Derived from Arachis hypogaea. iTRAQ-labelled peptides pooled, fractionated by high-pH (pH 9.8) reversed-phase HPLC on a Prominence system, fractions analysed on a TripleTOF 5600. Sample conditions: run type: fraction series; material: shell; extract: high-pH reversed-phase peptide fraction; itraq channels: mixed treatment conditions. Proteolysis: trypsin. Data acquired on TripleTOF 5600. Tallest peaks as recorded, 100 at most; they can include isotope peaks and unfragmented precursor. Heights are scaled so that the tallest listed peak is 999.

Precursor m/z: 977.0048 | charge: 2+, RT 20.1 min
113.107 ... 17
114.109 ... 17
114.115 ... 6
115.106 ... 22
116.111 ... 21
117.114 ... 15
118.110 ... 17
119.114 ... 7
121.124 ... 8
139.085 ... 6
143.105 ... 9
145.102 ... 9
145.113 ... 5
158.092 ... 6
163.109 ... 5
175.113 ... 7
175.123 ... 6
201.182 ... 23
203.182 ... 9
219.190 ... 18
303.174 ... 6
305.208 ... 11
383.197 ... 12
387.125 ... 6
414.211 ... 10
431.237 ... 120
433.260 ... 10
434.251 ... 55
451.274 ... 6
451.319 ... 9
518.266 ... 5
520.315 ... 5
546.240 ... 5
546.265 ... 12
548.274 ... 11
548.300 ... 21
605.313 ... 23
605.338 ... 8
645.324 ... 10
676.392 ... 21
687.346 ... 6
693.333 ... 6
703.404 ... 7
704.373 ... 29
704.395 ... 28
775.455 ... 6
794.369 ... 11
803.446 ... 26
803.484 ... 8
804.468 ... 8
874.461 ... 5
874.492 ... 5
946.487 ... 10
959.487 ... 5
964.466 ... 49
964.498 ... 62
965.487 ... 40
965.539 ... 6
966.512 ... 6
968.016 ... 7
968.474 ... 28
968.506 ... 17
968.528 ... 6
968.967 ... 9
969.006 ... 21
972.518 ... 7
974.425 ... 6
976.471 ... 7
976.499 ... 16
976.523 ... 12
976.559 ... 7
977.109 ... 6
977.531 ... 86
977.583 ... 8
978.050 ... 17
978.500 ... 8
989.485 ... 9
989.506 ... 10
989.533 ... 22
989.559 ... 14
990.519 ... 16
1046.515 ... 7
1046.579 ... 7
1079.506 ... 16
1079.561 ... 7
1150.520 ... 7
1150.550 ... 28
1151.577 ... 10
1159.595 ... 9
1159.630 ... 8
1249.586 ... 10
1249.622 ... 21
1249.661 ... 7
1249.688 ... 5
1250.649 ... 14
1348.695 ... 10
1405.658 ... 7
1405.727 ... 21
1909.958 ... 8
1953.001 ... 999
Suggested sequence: (+304.21)-ENGVVADGITFDQGAR [99%]
Mods: an iTRAQ 8-plex tag on the N-terminus
Mass error: +2.3 ppm
Cleavages seen: 12 of 15
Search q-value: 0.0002
Residues whose order the peaks leave open: G8-I9, G14-R16
Peaks accounted for: tag reporter 113.107; tag reporter 114.109; tag reporter 114.115; tag reporter 115.106; tag reporter 116.111; tag reporter 117.114; tag reporter 118.110; tag reporter 119.114; y1-NH3 158.092; y3 303.174; y4-NH3 414.211; y4 431.237; b1 434.251; y5 546.265; b2 548.300; b3 605.313; a4 676.392; y6 693.333; b4 704.395; y7 794.369; b5 803.446; b6 874.492; y9-H2O 946.487; y9 964.498; p-H2O²⁺ 968.016; p-NH3²⁺ 968.474; p-NH3²⁺ M+1 968.967; b7 989.533; y10 1079.506; y11 1150.550; b9 1159.630; y12 1249.622; y13 1348.695; y14 1405.727; p 1953.001